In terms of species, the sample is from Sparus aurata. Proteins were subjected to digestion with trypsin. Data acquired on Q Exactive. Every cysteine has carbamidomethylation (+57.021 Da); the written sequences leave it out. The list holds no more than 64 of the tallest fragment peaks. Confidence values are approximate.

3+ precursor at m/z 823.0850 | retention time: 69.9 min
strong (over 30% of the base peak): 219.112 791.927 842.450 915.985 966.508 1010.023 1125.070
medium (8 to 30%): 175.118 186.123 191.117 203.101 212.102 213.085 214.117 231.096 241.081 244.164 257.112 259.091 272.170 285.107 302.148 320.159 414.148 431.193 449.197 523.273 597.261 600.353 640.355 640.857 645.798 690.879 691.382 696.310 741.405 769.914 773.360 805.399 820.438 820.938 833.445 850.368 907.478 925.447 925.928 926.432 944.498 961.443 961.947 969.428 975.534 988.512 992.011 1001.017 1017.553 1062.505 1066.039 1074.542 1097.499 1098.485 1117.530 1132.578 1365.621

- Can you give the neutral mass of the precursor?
  A neutral mass of 2466.233 Da follows from (m/z − 1.00728) × 3.

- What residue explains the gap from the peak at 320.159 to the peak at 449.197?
  Gap 129.038: glutamate (E), residue mass 129.043.

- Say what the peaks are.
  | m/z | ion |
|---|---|
| 175.12 | y1 |
| 191.12 | a2 |
| 203.10 | int(TT) |
| 213.09 | int(TE-H2O) |
| 219.11 | b2 |
| 231.10 | int(TE) |
| 272.17 | y2 |
| 302.15 | b3-H2O |
| 320.16 | b3 |
| 431.19 | b4-H2O |
| 449.20 | b4 |
| 640.36 | y12++ |
| 640.86 | y12++ iso1 |
| 690.88 | y13++ |
| 691.38 | y13++ iso1 |
| 741.41 | y14++ |
| 791.93 | y15++ |
| 833.45 | y16-H2O++ |
| 842.45 | y16++ |
| 907.48 | y17-NH3++ |
| 915.99 | y17++ |
| 966.51 | y18++ |
| 975.53 | y9-NH3 |
| 1001.02 | y19-H2O++ |
| 1010.02 | y19++ |
| 1066.04 | y20-NH3++ |
| 1074.54 | y20++ |
| 1125.07 | y21++ |

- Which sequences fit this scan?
  FATESTFTTTTTSVTPRPTPAPR, 99%

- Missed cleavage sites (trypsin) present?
  Missed cleavages: none.